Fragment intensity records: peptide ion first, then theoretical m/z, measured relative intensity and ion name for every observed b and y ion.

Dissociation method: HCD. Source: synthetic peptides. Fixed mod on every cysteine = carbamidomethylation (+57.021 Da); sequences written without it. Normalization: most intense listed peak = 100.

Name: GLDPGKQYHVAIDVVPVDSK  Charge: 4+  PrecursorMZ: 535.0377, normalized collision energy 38
147.11	21	y1
171.11	25	b2
234.14	39	y2
273.15	23	y5++
286.14	15	b3
349.17	32	y3
427.23	3	b12+++
429.73	5	y8++
448.24	15	y4
498.75	37	b9++
545.29	100	y5
548.28	25	b10++
583.80	19	b11++
640.34	6	b12++
644.36	3	y6
697.86	56	b13++
859.43	7	b8
996.49	8	b9

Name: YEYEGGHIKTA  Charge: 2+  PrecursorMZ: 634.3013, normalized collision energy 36
191.10	21	y2
293.11	100	b2
319.20	24	y3
342.20	4	y7++
432.28	8	y4
456.18	5	b3
488.25	4	y9++
569.34	7	y5
626.36	4	y6
683.38	25	y7
812.43	21	y8
836.32	12	b7
975.49	40	y9
1104.53	9	y10

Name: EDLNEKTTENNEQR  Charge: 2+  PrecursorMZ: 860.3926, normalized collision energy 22
175.12	4	y1
303.18	12	y2
472.20	4	b4
560.27	5	y9++
601.25	12	b5
624.79	6	y10++
660.31	16	y5
681.82	10	y11++
729.34	8	b6
738.36	100	y12++
789.35	7	y6
795.87	14	y13++
830.39	11	b7
890.40	17	y7
931.44	4	b8
991.44	35	y8
1060.48	11	b9
1119.54	18	y9
1248.58	4	y10
1417.61	9	b12
1545.67	4	b13

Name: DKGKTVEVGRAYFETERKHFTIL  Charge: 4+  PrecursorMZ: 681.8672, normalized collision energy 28
132.10	17	y1
244.13	20	b2
245.19	23	y2
429.24	10	b8++
429.25	10	b4
572.83	6	y9++
656.35	14	y16+++
699.04	10	b18+++
699.37	18	y17+++
766.07	24	y19+++
790.91	10	b14++
793.74	14	b20+++
827.43	27	b21+++
827.78	100	y21+++

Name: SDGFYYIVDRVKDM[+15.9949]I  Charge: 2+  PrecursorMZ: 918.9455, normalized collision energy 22
279.14	24	y2
394.16	26	y3
407.16	16	b4
522.26	21	y4
715.87	12	y11++
733.28	20	b6
777.43	32	y6
779.88	17	b13++
817.92	100	y13++
853.40	36	b14++
892.46	22	y7
991.52	34	y8
1104.61	27	y9
1267.67	20	y10
1315.63	15	b11
1443.73	15	b12

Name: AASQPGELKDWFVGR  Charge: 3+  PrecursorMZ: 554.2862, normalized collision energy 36
143.08	48	b2
175.12	58	y1
230.11	8	b3
232.14	17	y2
331.21	19	y3
454.24	18	y7++
478.28	39	y4
510.78	11	y8++
603.82	27	y10++
652.34	100	y11++
664.36	70	y5
779.38	79	y6
907.48	48	y7
1020.56	31	y8
1206.63	20	y10
1303.68	25	y11

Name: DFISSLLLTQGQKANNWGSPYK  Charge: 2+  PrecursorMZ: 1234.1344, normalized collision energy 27
407.23	85	y3
494.26	32	y4
551.28	37	y5
663.33	67	b6
776.42	72	b7
846.43	30	y15++
902.97	27	y16++
965.45	53	y8
990.55	35	b9
1036.48	36	y9
1046.54	69	y19++
1164.58	44	y10
1176.62	56	y21++
1349.66	100	y12
1578.77	80	y14